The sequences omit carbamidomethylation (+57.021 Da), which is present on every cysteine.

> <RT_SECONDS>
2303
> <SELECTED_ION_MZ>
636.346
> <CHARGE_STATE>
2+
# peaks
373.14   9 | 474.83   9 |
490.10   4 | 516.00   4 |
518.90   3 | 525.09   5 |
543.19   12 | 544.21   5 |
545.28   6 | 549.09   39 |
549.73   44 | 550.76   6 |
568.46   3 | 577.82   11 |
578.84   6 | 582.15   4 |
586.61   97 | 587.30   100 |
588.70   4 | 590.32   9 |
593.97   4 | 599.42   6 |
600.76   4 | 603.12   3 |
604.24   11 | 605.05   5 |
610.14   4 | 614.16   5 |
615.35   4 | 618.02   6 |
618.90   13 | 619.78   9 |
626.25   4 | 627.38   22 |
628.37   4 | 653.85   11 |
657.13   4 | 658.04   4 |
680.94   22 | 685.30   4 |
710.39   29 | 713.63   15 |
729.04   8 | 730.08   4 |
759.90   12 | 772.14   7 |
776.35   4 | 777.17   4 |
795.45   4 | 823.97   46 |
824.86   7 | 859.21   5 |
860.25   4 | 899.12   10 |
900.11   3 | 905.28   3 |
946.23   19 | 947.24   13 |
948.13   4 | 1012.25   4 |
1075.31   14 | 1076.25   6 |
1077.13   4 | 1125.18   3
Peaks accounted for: 373.14 = y3, 525.09 = y5-18, 543.19 = y5, 544.21 = y5 isotope, 587.30 = y11^2+, 614.16 = b6, 627.38 = precursor-18^2+, 729.04 = b7, 730.08 = b7 isotope, 772.14 = y7, 859.21 = y8, 899.12 = b9, 900.11 = b9 isotope, 946.23 = y9, 947.24 = y9 isotope, 1012.25 = b10, 1075.31 = y10, 1076.25 = y10 isotope
Proposed sequence: VPESSNDGILLK
Certainty: 99%
Modified residues: none
Molecular formula: C55H94N14O20
Calculated monoisotopic mass: 1270.6769 Da
Matched intensity: 33%
Backbone bonds with an ion: 9 of 11
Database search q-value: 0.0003
Observed mass: 1270.677 Da
Order taken from the database: G8-I9, L11-K12

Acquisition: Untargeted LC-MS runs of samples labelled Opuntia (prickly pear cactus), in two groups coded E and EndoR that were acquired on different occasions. The protease used was trypsin. Spectra were acquired by CID fragmentation. The fragment scans are low resolution (about ±0.5 m/z).